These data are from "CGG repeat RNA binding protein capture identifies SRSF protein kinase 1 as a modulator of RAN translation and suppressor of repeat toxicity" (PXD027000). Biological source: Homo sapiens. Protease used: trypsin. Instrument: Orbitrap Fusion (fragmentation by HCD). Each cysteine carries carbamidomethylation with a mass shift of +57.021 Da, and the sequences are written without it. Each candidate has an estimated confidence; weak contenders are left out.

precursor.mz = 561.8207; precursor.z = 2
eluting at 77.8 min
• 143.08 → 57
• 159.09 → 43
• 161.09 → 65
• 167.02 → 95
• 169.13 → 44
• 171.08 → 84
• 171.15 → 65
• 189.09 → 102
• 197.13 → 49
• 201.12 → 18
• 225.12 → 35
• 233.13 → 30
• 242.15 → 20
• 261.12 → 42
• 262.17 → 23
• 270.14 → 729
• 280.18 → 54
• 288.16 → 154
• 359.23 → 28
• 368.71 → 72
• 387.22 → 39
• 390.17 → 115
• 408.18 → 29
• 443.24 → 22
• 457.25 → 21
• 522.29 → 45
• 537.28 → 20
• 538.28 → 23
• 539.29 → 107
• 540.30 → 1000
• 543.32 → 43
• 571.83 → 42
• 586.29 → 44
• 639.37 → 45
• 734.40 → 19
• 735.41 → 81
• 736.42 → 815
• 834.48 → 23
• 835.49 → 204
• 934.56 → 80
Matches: {"STVVPVPYEK(+4)": "high"}
Molecular formula: C52H79[2H]4N11O16
Error: -0.2 ppm
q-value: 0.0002
From protein: General transcription factor II-I (GTF2I, P78347)
Residues: 131-140
Protein's organism: Homo sapiens
Precursor neutral mass: 1121.627 Da
Peak assignments:
• 143.08 → 57 [unassigned]
• 159.09 → 43 [unassigned]
• 161.09 → 65 [a2]
• 167.02 → 95 [unassigned]
• 169.13 → 44 [internal VP-CO]
• 171.08 → 84 [b2-H2O]
• 171.15 → 65 [unassigned]
• 189.09 → 102 [b2]
• 197.13 → 49 [internal VP]
• 201.12 → 18 [internal TV]
• 225.12 → 35 [unassigned]
• 233.13 → 30 [internal PY-CO]
• 242.15 → 20 [unassigned]
• 261.12 → 42 [internal PY]
• 262.17 → 23 [y2-H2O]
• 270.14 → 729 [b3-H2O]
• 280.18 → 54 [y2]
• 288.16 → 154 [b3]
• 359.23 → 28 [a4]
• 368.71 → 72 [y6 2+]
• 387.22 → 39 [b4]
• 390.17 → 115 [internal PYE]
• 408.18 → 29 [unassigned]
• 443.24 → 22 [y3]
• 457.25 → 21 [internal PVPY]
• 522.29 → 45 [y4-H2O]
• 537.28 → 20 [unassigned]
• 538.28 → 23 [unassigned]
• 539.29 → 107 [unassigned]
• 540.30 → 1000 [y4]
• 543.32 → 43 [unassigned]
• 571.83 → 42 [unassigned]
• 586.29 → 44 [internal PVPYE]
• 639.37 → 45 [y5]
• 734.40 → 19 [unassigned]
• 735.41 → 81 [unassigned]
• 736.42 → 815 [y6]
• 834.48 → 23 [unassigned]
• 835.49 → 204 [y7]
• 934.56 → 80 [y8]